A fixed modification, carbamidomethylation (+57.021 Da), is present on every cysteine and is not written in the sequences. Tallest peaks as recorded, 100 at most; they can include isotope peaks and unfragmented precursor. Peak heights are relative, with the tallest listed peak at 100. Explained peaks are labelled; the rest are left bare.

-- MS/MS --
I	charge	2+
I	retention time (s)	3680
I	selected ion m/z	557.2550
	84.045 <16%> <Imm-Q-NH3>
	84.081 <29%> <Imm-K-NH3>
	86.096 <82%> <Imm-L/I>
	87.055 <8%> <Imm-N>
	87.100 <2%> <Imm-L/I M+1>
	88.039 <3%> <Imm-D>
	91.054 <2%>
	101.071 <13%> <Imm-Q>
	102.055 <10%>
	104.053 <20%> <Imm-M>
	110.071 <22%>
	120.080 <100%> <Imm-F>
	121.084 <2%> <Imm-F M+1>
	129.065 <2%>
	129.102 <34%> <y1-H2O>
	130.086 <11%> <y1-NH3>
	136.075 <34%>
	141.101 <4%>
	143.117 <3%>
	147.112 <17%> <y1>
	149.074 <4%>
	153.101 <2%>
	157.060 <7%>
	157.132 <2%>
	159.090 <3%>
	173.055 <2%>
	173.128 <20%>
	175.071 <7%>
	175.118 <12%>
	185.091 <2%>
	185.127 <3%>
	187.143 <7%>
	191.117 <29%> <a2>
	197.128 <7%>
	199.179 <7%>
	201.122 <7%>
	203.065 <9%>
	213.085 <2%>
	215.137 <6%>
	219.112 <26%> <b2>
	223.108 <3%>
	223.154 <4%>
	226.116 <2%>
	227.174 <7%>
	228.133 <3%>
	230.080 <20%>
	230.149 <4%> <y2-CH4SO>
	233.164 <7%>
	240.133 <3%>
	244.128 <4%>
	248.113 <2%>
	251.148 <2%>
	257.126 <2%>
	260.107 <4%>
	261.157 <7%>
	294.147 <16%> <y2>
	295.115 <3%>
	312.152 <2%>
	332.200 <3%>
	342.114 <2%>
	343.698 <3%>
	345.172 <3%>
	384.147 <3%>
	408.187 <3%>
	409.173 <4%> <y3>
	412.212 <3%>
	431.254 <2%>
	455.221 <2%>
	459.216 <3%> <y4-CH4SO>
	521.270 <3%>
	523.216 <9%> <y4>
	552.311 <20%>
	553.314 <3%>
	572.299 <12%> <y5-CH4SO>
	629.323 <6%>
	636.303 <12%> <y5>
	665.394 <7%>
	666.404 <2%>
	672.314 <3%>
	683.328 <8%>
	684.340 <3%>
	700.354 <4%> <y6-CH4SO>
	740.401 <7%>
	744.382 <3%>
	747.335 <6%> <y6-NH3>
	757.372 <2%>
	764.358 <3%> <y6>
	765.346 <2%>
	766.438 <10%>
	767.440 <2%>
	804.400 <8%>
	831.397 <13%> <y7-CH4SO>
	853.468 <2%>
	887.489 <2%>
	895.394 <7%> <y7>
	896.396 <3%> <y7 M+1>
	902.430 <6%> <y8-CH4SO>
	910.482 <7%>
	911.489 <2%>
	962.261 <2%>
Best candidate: FAMQLNDM(ox)K
Probability correct: 0.99
Other candidates: none
Modified residues: oxidation on M8
Chemical formula: C47H76N12O15S2
Monoisotopic mass: 1112.4995 Da
Precursor error: -3.6 ppm
Matched intensity: 56%
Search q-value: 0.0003
Source protein: 26S proteasome non-ATPase regulatory subunit 2 (MEDL_37370, A0A8S3T0I4)
Location: 252-260
Taxon: Mytilus edulis
Observed mass: 1112.495 Da
Stretches of unproven order: F1-A2
Another precursor seems to contribute: SDGSTLYLTR (2+), giving y1 175.118, b2 203.065, y4 552.311, y5 665.394, y6 766.438, y7 853.468

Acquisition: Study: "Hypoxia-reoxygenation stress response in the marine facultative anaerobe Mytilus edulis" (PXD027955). The sample is from Mytilus edulis. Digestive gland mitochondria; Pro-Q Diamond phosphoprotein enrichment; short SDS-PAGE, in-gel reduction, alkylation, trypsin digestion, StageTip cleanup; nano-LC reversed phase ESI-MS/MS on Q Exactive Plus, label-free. The sample: material: digestive gland mitochondria; extract: phosphoprotein enrichment; treatment: hypoxia-reoxygenation (10 min anoxia, 15 min reoxygenation). Protease used: trypsin.